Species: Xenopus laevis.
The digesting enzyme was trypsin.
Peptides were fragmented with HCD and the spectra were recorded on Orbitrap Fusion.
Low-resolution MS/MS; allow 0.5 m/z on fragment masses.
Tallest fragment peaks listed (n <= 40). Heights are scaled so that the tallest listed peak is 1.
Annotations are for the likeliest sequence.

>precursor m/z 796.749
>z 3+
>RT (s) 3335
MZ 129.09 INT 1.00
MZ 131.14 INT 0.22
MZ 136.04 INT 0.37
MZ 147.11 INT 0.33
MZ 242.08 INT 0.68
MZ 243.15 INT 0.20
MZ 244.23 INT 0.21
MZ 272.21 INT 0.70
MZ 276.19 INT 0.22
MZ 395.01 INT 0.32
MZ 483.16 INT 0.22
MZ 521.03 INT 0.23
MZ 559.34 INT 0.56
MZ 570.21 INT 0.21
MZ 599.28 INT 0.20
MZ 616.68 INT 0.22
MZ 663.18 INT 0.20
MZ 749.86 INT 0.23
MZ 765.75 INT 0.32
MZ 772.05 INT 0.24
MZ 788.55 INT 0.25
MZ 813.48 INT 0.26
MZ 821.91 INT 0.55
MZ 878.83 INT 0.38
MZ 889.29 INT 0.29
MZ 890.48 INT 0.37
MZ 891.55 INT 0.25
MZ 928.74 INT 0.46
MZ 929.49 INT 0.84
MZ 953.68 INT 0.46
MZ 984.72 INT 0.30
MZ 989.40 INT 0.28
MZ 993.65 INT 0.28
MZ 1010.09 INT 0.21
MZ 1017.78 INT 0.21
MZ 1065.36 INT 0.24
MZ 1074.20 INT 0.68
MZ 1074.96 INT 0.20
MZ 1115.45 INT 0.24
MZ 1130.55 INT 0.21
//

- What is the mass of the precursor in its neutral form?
  2387.225 Da. Working: subtract the proton mass 1.00728 from the m/z, then multiply by 3.

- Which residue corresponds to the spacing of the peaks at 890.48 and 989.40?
  It works out to 98.92, which fits valine (V) (residue mass 99.07).

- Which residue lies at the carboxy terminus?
  Lysine, symbol K.

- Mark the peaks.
  y1 = 147.11, y2 = 276.19, y8 = 890.48, y9 = 989.40, y10++ = 559.34, y11++ = 616.68, y14++ = 788.55, y16++ = 889.29, y17++ = 953.68, y18++ = 1010.09, y19++ = 1074.20, y20++ = 1130.55, b7 = 813.48, b13++ = 749.86, y1-H2O = 129.09, y5-H2O = 599.28, b4++ or b2 = 242.08, y8 iso1 = 891.55

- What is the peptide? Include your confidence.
  KLQIQCVVEDDKVGTDVLEEK (99%)

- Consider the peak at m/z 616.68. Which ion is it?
  Peak at m/z 616.68, assigned y11++: the last 11 residues (DKVGTDVLEEK), charge 2+.

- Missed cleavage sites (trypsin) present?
  2; cleavage was missed after K1 and K12.

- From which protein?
  Elongation factor 1-beta (eef1b, P30151), residues 188 to 208 (shared; other genes: 2).

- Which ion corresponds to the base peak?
  The peak at m/z 129.09 comes from y1-H2O, that is, the last residue (K), charge 1+ after loss of water.